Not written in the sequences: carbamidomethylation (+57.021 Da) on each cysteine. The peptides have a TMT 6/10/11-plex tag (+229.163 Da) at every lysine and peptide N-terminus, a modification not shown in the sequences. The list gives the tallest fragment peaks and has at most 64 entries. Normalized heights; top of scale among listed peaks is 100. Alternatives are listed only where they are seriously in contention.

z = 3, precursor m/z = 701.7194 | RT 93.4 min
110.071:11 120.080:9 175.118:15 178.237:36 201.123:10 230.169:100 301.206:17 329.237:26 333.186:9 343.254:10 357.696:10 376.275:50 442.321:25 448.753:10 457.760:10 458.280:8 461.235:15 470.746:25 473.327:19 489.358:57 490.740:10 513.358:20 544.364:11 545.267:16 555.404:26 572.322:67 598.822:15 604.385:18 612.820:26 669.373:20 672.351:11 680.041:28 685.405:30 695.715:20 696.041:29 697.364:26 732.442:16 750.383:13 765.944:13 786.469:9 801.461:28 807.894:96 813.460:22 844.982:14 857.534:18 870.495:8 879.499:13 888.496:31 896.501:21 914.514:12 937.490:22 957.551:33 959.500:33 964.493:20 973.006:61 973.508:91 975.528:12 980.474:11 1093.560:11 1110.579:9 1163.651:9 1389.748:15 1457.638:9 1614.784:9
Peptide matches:
  ACPRPEGLNFQDLK [99%]
Chemical formula: C87[13C]8H153N23[15N]2O26S
Error: +0.7 ppm
Organism: Felis catus
Interpreted peaks: 376.275: y1, 489.358: y2, 604.385: y3, 732.442: y4, 1163.651: y8, 1389.748: y10, 301.206: b1, 461.235: b2, 357.696: b4++, 470.746: b6++, 1110.579: b8, 612.820: b9++, 750.383: b11++, 1614.784: b12, 807.894: b12++, 697.364: b4-NH3, 980.474: b7-NH3, 490.740: b7-NH3++, 1093.560: b8-NH3, 695.715: precursor-H2O+++, 696.041: precursor-NH3+++, 120.080: immonium F, 230.169: tag ion

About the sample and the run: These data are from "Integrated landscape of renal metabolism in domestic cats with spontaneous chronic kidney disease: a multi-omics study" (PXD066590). The biological source of the sample is Felis catus. Protein cleavage by trypsin. MS used: Orbitrap Fusion Lumos.